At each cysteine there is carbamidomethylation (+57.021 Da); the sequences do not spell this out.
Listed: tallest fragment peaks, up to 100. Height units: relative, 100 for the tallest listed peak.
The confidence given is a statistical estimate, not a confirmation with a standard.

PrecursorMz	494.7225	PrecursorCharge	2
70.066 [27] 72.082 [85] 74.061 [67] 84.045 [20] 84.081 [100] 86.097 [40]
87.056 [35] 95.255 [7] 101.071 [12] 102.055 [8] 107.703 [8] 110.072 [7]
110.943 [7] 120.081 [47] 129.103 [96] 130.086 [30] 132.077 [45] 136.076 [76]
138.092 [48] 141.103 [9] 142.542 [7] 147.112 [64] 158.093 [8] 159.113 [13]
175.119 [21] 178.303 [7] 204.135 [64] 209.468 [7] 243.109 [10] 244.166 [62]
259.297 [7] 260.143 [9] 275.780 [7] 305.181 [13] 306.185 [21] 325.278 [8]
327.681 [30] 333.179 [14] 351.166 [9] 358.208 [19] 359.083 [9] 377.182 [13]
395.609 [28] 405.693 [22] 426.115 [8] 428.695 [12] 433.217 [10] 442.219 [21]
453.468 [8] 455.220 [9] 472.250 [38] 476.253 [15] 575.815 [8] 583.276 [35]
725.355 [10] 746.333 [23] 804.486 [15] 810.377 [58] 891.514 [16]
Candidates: {"NQYSYEGK": "99%"}
Modifications: none
Chemical formula: C43H61N11O16
Calculated mass: 987.4298 Da
Intensity explained: 39%
Bonds covered: 5 of 7
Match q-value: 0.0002
Source protein: Candidate beta-xylosidase Glycoside hydrolase family 3 (Fjoh_3883, A5FD26)
Location: 458-465
Taxon: Flavobacterium johnsoniae
Precursor neutral mass: 987.430 Da
Fragment annotation: 84.081: immonium K-NH3; 129.103: y1-H2O+; 136.076: immonium Y; 204.135: y2+; 147.112: y1+; 583.276: y5+; 87.056: a1+; 130.086: y1-NH3+; 746.333: y6+; 84.045: immonium E-H2O; 333.179: y3+; 428.695: y7-H2O++; 101.071: immonium Q; 243.109: b2+; 102.055: immonium E

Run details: organism=Flavobacterium johnsoniae. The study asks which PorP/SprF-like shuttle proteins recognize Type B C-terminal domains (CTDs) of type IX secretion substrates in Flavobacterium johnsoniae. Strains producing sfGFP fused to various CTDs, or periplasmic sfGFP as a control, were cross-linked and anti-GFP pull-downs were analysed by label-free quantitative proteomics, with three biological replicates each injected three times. Sample conditions: strain: CJ1827 (streptomycin-resistant derivative of ATCC 17061); material: cell lysate; medium: Casitone Yeast Extract (CYE); extract: anti-GFP co-immunoprecipitation after DSSO cross-linking. Protease: trypsin. Spectra were acquired on Q Exactive Plus. Note that fragments of known charge are reported as if singly charged.